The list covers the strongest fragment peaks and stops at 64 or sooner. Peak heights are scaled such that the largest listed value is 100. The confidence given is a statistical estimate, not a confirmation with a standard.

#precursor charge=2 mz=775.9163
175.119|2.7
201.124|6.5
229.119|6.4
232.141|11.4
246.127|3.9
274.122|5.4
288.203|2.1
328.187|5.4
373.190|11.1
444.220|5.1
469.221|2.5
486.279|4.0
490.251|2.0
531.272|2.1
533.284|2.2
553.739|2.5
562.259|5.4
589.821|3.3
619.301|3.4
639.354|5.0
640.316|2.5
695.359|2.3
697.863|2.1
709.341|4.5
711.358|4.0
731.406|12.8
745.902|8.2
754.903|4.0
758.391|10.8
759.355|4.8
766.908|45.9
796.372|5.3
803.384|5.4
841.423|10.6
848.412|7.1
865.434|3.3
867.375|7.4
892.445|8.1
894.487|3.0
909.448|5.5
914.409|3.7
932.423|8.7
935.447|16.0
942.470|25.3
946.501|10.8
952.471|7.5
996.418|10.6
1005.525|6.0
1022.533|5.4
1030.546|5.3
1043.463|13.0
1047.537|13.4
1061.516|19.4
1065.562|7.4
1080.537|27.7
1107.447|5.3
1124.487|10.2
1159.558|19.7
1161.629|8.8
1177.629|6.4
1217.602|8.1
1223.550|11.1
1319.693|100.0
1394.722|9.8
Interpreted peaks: 175.119 = y1 +R | 232.141 = y2 +G | 444.220 = y4 +PD | 865.434 = y8 | 952.471 = y9 +S | 1065.562 = y10 +L | 533.284 = y10++ | 589.821 = y11++ +L | 639.354 = y12++ +V | 274.122 = b2 +C(cam)L | 373.190 = b3 +V | 486.279 = b4 +L | 894.487 = b8 | 1319.693 = b12 | 640.316 = y6-NH3 | 711.358 = y7-NH3 | 848.412 = y8-NH3 | 935.447 = y9-NH3 | 1047.537 = y10-H2O | 246.127 = a2 | 766.908 = precursor-H2O++ | 201.124 = int(LS)
Proposed peptide: C(cam)LVLLSHAGRPDGR
Confidence: secure
Calculated mass: 1549.8147 Da | Mass error: +2.1 ppm | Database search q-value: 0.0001 | Protein match: Phosphoglycerate kinase (BN1205_009660, B9QI15) | Location: 58-71

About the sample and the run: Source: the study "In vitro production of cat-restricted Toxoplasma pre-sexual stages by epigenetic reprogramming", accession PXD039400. Species listed for the study: Homo sapiens and Toxoplasma gondii RH. Sample details: strain: RH AP2XII-1 mAID / AP2XI-2 mAID; material: infected human foreskin fibroblast cells; genotype: AP2XII-1 and AP2XI-2 conditional double knockdown (auxin-inducible degron); treatment: indole-3-acetic acid (AP2 depletion); time: 48 h; medium: DMEM with 10% fetal bovine serum. Digest: trypsin. The peptides were measured on Q Exactive HF.